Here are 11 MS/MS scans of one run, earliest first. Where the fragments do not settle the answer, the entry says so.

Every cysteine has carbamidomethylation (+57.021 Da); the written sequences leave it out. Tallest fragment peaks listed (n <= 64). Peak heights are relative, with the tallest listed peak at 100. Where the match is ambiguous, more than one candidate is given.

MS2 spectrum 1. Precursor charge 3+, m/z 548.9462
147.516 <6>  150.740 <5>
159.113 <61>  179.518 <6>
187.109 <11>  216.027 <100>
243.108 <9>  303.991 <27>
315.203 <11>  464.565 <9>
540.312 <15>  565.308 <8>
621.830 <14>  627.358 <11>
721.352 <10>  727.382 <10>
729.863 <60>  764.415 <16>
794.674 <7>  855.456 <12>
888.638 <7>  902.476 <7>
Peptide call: SVSENAGVHHNGPLAR (prob. 0.90)
Monoisotopic mass: 1643.8128 Da
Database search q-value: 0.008
Labelled peaks: 627.36 y(6); 764.42 y(7); 621.83 y(12)^2+; 729.86 y(14)^2+; 187.11 b(2); 721.35 y(14)-NH3^2+; 159.11 a(2); 243.11 internal NAG

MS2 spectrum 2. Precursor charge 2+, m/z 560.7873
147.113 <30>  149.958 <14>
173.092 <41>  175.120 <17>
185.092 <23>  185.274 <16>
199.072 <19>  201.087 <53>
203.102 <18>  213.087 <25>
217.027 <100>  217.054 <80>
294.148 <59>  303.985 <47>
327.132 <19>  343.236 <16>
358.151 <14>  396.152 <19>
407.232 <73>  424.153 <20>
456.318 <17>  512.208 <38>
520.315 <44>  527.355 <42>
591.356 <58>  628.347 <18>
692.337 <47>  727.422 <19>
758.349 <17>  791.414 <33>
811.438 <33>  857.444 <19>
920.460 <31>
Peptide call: ETNNAAIIM[+15.9949]K (prob. 0.95)
Monoisotopic mass: 1119.5594 Da
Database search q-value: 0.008
Labelled peaks: 147.11 y(1); 294.15 y(2); 407.23 y(3); 520.32 y(4); 591.36 y(5); 343.24 y(3)-CH4SO; 456.32 y(4)-CH4SO; 527.36 y(5)-CH4SO; 213.09 b(2)-H2O; 327.13 b(3)-H2O; 512.21 b(5)-H2O; 203.10 a(2)

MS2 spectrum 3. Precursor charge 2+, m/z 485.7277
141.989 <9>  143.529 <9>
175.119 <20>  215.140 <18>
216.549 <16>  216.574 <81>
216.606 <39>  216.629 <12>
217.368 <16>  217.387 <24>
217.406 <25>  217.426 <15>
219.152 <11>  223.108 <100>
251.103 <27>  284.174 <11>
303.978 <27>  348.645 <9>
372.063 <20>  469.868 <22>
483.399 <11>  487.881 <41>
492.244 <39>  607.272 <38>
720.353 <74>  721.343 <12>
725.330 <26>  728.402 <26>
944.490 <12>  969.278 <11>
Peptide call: SYLDSTER (prob. 0.85)
Monoisotopic mass: 969.4403 Da
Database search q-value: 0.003
Labelled peaks: 175.12 y(1); 492.24 y(4); 607.27 y(5); 720.35 y(6); 251.10 b(2); 223.11 a(2)

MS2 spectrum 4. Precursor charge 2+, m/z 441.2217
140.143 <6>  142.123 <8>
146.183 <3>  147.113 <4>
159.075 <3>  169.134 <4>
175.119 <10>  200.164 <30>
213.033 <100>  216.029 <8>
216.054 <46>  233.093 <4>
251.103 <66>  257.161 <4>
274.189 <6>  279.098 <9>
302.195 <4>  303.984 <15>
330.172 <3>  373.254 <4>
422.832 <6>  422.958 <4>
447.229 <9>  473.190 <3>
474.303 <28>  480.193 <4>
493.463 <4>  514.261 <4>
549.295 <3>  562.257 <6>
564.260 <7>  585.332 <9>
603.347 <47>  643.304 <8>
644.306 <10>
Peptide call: DYETVVR (prob. 0.90)
Monoisotopic mass: 880.4290 Da
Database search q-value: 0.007
Labelled peaks: 175.12 y(1); 274.19 y(2); 373.25 y(3); 474.30 y(4); 603.35 y(5); 279.10 b(2); 257.16 y(2)-NH3; 585.33 y(5)-H2O; 251.10 a(2)

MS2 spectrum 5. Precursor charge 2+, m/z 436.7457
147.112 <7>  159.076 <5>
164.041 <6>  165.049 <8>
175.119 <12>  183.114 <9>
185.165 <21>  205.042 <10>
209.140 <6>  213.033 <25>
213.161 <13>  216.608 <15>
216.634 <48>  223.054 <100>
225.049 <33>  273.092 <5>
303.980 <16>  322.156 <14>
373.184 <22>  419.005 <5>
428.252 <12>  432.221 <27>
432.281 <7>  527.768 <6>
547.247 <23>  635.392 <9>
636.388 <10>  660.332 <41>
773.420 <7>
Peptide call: VLIDAGER (prob. 0.95)
Monoisotopic mass: 871.4763 Da
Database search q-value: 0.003
Labelled peaks: 175.12 y(1); 432.22 y(4); 547.25 y(5); 660.33 y(6); 773.42 y(7); 213.16 b(2); 322.16 y(6)-NH3^2+; 185.17 a(2)

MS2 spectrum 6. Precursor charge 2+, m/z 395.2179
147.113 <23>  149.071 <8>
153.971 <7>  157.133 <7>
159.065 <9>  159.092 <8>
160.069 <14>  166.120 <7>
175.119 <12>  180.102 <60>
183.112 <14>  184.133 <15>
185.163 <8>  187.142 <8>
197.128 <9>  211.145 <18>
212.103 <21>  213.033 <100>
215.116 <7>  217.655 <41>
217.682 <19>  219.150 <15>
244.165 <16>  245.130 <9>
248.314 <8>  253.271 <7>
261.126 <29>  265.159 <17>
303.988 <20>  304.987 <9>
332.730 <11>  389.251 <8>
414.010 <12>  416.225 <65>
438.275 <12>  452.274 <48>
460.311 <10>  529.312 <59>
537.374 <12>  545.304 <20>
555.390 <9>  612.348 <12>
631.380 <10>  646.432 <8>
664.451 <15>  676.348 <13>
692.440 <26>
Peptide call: IM[+15.9949]LPSGR (prob. 0.70)
Labelled peaks: 175.12 y(1); 416.23 y(4); 529.31 y(5); 265.16 y(5)^2+; 676.35 y(6); 261.13 b(2); 215.12 y(2)-NH3; 612.35 y(6)-CH4SO; 197.13 b(2)-CH4SO

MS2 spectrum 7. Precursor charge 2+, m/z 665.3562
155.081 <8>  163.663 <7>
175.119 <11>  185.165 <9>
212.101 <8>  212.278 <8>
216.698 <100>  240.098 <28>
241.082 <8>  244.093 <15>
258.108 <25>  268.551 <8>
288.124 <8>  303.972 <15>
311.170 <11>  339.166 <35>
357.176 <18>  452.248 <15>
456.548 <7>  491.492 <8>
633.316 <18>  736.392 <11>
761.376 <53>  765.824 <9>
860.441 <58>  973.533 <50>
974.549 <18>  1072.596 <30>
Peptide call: EQVLVQEELSR (prob. 0.98)
Monoisotopic mass: 1328.6936 Da
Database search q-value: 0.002
Labelled peaks: 175.12 y(1); 633.32 y(5); 761.38 y(6); 860.44 y(7); 973.53 y(8); 1072.60 y(9); 258.11 b(2); 357.18 b(3); 240.10 b(2)-H2O; 241.08 b(2)-NH3; 339.17 b(3)-H2O; 452.25 b(4)-H2O

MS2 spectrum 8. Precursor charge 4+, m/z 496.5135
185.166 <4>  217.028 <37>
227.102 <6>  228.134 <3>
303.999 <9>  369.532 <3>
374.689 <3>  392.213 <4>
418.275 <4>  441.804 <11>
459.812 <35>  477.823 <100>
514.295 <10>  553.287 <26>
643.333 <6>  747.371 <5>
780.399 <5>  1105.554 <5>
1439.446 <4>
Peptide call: QPHTISTIPEVHEPLER (prob. 0.90)
Monoisotopic mass: 1982.0221 Da
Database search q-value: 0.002
Labelled peaks: 514.30 y(4); 643.33 y(5); 780.40 y(6); 1105.55 y(9); 553.29 y(9)^2+; 747.37 b(7)-H2O; 374.69 b(7)-NH3^2+

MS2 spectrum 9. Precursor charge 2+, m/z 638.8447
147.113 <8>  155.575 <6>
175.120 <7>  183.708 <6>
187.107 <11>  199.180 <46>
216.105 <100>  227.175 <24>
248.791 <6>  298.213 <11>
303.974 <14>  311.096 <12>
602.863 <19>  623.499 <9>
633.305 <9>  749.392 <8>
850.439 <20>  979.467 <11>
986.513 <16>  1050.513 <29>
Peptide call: LLAETADM[+15.9949]IGVK (prob. 0.90)
Monoisotopic mass: 1275.6744 Da
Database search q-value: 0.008
Labelled peaks: 147.11 y(1); 749.39 y(7); 850.44 y(8); 979.47 y(9); 1050.51 y(10); 227.18 b(2); 298.21 b(3); 986.51 y(10)-CH4SO; 199.18 a(2)

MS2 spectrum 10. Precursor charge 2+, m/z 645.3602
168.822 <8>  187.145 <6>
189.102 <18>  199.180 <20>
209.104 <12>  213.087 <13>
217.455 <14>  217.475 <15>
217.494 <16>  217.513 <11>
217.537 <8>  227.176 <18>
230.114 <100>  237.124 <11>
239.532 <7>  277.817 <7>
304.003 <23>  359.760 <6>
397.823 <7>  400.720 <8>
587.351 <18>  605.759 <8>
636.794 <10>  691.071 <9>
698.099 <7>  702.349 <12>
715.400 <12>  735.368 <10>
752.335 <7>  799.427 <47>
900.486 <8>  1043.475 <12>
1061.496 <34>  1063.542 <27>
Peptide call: LLYTPDTPITR (prob. 0.85)
Monoisotopic mass: 1288.7027 Da
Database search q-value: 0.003
Labelled peaks: 587.35 y(5); 799.43 y(7); 900.49 y(8); 1063.54 y(9); 227.18 b(2); 199.18 a(2)

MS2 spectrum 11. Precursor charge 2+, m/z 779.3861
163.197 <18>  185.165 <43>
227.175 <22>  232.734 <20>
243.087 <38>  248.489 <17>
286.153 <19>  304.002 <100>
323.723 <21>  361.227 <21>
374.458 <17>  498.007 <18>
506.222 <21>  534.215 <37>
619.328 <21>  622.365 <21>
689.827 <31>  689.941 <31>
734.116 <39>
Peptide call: no reliable match

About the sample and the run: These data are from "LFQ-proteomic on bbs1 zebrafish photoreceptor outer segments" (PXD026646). The sample was prepared from Danio rerio. Sample details: material: photoreceptor outer segments (retina); genotype: wild type sibling; time: adult, 5 months; extract: sucrose gradient enriched outer segments. Enzyme used for proteolysis: trypsin. MS2 spectra: HCD, acquired on Q Exactive HF.